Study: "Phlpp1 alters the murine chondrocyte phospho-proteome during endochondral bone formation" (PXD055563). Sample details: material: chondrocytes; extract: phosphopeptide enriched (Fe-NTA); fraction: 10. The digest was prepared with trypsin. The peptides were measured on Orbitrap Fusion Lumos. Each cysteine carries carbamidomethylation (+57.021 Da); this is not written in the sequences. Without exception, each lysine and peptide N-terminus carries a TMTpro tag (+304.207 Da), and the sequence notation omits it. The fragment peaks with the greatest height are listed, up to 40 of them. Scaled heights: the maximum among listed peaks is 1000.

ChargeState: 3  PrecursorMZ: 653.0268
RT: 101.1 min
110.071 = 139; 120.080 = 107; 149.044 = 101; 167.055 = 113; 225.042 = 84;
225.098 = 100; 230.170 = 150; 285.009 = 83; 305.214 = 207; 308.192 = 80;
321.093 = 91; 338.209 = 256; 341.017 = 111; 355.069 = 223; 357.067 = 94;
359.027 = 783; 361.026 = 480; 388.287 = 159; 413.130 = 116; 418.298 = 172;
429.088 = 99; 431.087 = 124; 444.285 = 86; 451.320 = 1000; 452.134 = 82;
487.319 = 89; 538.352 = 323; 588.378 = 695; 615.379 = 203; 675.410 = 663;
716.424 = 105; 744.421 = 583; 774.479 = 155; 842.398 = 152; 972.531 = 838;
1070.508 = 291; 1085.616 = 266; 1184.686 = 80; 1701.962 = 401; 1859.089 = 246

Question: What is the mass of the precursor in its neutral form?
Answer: With 1.00728 as the proton mass, (m/z − 1.00728) × 3 = 1956.059 Da.

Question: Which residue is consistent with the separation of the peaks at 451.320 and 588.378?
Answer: The spacing of 137.058 matches histidine (H), whose residue mass is 137.059.

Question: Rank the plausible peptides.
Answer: LS[Phospho]QELDLVSHK (prob. 0.99)

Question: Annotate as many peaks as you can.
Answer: y1 = 451.320, b6-H3PO4 = 972.531, y2 = 588.378, y3 = 675.410, b4-H3PO4 = 744.421, b6 = 1070.508, b7-H3PO4 = 1085.616, y3^2 = 338.209, cleaved tag = 305.214, b3-H3PO4 = 615.379, b1 = 418.298, y4 = 774.479, b4 = 842.398, imm(H) = 110.071, int. SH = 225.098, b2-H3PO4 = 487.319, y5^2 = 444.285, b8-H3PO4 = 1184.686

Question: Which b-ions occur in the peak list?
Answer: b1, b4 and b6.

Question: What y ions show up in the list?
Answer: y1, y2, y3, y4 and y5.